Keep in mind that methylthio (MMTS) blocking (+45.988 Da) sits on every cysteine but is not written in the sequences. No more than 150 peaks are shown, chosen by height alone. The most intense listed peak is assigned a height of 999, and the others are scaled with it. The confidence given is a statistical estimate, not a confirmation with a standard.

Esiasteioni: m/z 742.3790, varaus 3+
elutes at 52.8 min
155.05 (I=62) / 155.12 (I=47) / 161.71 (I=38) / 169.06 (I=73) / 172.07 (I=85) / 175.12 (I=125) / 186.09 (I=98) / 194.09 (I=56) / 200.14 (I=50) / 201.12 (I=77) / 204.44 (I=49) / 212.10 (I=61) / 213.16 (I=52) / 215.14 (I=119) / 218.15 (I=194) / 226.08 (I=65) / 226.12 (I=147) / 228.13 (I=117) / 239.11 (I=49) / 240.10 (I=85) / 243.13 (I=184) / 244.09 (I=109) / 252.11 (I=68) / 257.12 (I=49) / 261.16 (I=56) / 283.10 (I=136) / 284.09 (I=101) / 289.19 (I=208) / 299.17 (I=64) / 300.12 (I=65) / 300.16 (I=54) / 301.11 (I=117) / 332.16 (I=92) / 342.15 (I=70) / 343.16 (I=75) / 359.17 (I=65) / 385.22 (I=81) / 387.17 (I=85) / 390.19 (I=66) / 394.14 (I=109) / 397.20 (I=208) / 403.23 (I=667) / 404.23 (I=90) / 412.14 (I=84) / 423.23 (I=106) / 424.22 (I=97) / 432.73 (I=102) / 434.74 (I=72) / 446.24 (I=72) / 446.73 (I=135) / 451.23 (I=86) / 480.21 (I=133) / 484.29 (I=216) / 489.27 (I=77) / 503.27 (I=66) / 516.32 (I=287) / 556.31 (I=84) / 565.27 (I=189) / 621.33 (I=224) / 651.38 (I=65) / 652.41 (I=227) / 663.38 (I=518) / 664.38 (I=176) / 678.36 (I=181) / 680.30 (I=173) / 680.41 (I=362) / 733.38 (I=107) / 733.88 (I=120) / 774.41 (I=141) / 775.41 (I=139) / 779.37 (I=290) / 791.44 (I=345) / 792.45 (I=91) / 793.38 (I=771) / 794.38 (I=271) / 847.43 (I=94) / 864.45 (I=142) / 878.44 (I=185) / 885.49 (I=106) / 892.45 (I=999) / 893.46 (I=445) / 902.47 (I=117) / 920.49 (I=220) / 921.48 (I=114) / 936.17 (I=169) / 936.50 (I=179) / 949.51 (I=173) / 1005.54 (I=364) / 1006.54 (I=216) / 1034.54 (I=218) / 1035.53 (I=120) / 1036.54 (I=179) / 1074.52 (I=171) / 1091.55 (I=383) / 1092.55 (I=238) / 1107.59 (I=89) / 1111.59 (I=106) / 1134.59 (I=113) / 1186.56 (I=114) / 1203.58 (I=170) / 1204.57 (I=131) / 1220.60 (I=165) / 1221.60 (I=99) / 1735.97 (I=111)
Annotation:
- y2 +AK, 218.15
- y3 +A, 289.19
- y4 +N, 403.23
- y5 +I, 516.32
- y6 +F, 663.38
- y7 +Q, 791.44
- y8 +E, 920.49
- y9 +N, 1034.54
- y10 +G, 1091.55
- y11 +E, 1220.60
- b4, 451.23
- b4++, 226.12
- b5 +N, 565.27
- b6 +I, 678.36
- b7 +D, 793.38
- b7++, 397.20
- b8 +V, 892.45
- b8++, 446.73
- b9 +L, 1005.54
- b9++, 503.27
- b10 +E, 1134.59
- y2-H2O, 200.14
- y2-NH3, 201.12
- y4-H2O, 385.22
- y7-NH3, 774.41
- y8-H2O, 902.47
- y10-NH3, 1074.52
- y11-NH3, 1203.58
- a4, 423.23
- a8, 864.45
- int GN, 172.07
- int NA, 186.09
- int VL, 213.16
- int LE-CO, 215.14
- int NE-H2O, 226.08
- int NI, 228.13
- int LE, 243.13
- int NE, 244.09
- int HN, 252.11
- int NAA, 257.12
- int FI, 261.16
- int EGN-H2O, 283.10
- int INA, 299.17
- int LEG, 300.16
- int EGN, 301.11
- int FINA, 446.24
- y4 isotope, 404.23
- y6 isotope, 664.38
- y7-NH3 isotope, 775.41
- y7 isotope, 792.45
- b7 isotope, 794.38
- b8 isotope, 893.46
- b9 isotope, 1006.54
- y10 isotope, 1092.55
- y11 isotope, 1221.60
Proposed peptide: LGE(me)HNIDVLEGNEQFINAAK, probability 0.80; else another sequence or form, probability 0.20

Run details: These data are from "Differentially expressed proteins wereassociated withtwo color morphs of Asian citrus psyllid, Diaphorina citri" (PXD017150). Taxonomy: Diaphorina citri. Enzyme: trypsin. MS/MS acquired on Q Exactive.